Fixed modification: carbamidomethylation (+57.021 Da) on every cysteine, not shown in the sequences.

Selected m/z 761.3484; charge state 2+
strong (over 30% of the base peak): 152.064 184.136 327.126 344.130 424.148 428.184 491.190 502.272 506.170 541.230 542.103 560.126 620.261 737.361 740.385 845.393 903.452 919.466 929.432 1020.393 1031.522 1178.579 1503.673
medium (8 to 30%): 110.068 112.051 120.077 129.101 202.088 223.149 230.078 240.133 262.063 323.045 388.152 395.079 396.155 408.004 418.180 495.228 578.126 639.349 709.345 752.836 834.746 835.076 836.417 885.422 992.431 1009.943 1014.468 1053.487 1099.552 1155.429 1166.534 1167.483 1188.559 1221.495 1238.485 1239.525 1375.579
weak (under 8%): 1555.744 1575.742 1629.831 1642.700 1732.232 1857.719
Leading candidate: NDNFQYTHFAHK
ID confidence: 99%
Modified residues: none
Monoisotopic mass: 1520.6797 Da
Matched intensity: 21%
Bond coverage: 8 of 11
Protein: Oxysterol-binding protein-related protein 3C (ORP3C, Q93Y40)
Protein positions: 325-336
Taxon: Arabidopsis thaliana
Neutral mass: 1520.682 Da
Order taken from the database: N1-D2, T7-H8, A10-H11
Annotated peaks: 129.101 y(1)-H2O, 230.078 b(2), 491.190 b(4), 502.272 y(4), 740.385 y(6), 752.836 precursor-NH3++, 903.452 y(7), 1014.468 y(8)-NH3, 1031.522 y(8), 1167.483 b(9), 1178.579 y(9), 1221.495 b(10)-NH3, 1375.579 b(11)

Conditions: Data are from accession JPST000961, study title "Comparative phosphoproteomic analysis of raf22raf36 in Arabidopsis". Organism of origin: Arabidopsis thaliana. Proteolysis: trypsin. These spectra were measured on TripleTOF 5600.